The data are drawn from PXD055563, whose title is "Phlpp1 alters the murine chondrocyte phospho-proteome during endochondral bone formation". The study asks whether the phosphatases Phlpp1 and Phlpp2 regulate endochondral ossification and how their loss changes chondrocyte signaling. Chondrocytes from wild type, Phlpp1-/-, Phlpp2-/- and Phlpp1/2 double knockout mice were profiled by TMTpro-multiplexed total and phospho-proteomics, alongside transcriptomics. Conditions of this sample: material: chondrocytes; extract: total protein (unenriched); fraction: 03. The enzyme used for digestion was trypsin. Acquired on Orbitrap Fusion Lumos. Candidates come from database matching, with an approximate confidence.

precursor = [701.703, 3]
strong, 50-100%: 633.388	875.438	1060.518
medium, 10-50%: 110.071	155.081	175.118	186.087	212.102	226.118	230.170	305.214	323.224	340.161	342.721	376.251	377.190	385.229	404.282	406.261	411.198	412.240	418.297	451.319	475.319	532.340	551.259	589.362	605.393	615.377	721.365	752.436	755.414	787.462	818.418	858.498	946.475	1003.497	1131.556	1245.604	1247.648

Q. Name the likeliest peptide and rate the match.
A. (tmtpro)-AVGTPGANAGGAGPGISAMSR
Confidence in the match: almost certain
Lower-ranked matches: nothing close

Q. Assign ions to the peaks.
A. 633.388 -> b4, 875.438 -> y9, 1060.518 -> y12, 818.418 -> y8, 551.259 -> y5, 532.340 -> b3, 376.251 -> b1, 340.161 -> internal-PGAN, 305.214 -> intact tag, 615.377 -> b4-H2O, 475.319 -> b2, 155.081 -> internal-PG, 175.118 -> y1, 605.393 -> a4, 1003.497 -> y11, 721.365 -> y7, 787.462 -> b6, 226.118 -> internal-PGA, 946.475 -> y10, 858.498 -> b7, 411.198 -> internal-PGANA, 1131.556 -> y13, 1245.604 -> y14, 186.087 -> internal-AN, 212.102 -> internal-GPG

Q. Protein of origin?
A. Protein PRRC2A (Prrc2a, Q7TSC1), residues 1346 to 1366.